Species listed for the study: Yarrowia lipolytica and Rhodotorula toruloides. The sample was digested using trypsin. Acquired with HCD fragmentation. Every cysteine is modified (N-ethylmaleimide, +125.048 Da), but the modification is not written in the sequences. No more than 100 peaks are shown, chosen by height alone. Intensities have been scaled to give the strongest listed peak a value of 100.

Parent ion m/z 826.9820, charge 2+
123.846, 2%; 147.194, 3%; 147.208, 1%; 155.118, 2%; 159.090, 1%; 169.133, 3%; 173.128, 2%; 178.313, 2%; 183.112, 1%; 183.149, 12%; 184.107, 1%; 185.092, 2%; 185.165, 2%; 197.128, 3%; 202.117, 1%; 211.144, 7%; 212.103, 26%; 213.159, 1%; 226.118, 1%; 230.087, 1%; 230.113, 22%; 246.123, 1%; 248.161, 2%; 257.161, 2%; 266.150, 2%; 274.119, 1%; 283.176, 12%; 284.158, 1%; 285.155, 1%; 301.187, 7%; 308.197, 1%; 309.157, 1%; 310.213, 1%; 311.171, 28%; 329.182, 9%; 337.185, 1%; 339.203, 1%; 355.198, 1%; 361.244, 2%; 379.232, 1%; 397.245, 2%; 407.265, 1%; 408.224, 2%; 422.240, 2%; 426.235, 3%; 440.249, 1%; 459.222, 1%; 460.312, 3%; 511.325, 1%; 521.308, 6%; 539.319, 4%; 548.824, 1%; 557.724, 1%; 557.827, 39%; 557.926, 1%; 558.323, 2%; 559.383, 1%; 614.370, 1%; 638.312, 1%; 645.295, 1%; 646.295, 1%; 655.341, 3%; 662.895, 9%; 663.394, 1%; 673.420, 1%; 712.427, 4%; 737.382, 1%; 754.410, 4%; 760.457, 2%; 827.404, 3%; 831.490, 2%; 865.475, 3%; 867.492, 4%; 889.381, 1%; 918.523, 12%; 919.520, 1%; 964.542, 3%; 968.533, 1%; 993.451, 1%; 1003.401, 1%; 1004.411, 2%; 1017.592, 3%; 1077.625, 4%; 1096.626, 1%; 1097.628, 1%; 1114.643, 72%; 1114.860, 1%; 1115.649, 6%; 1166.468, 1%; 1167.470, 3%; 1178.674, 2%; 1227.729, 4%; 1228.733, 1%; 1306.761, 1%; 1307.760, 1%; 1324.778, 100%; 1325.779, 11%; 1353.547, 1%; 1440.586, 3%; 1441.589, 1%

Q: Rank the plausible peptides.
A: GATVPIPVSASNVVITK
Match confidence: secure, 99%

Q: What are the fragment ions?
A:
* 248.161 = y2
* 361.244 = y3
* 460.312 = y4
* 559.383 = y5
* 673.420 = y6
* 760.457 = y7
* 831.490 = y8
* 918.523 = y9
* 1017.592 = y10
* 1114.643 = y11
* 557.827 = y11++
* 1227.729 = y12
* 614.370 = y12++
* 1324.778 = y13
* 662.895 = y13++
* 712.427 = y14++
* 230.113 = b3
* 329.182 = b4
* 426.235 = b5
* 539.319 = b6
* 1096.626 = y11-H2O
* 548.824 = y11-H2O++
* 1306.761 = y13-H2O
* 1307.760 = y13-NH3
* 212.103 = b3-H2O
* 311.171 = b4-H2O
* 408.224 = b5-H2O
* 521.308 = b6-H2O
* 202.117 = a3
* 301.187 = a4
* 511.325 = a6
* 169.133 = int VP-CO
* 183.149 = int PI-CO
* 185.165 = int VI-CO
* 197.128 = int VP
* 211.144 = int PI
* 213.159 = int VI
* 266.150 = int PVS-H2O
* 284.158 = int PVS
* 308.197 = int PIP
* 310.213 = int VPI
* 355.198 = int PVSA
* 397.245 = int IPVS
* 407.265 = int VPIP
* 558.323 = y11++ M+1
* 663.394 = y13++ M+1
* 919.520 = y9 M+1
* 1097.628 = y11-H2O M+1
* 1115.649 = y11 M+1
* 1228.733 = y12 M+1
* 1325.779 = y13 M+1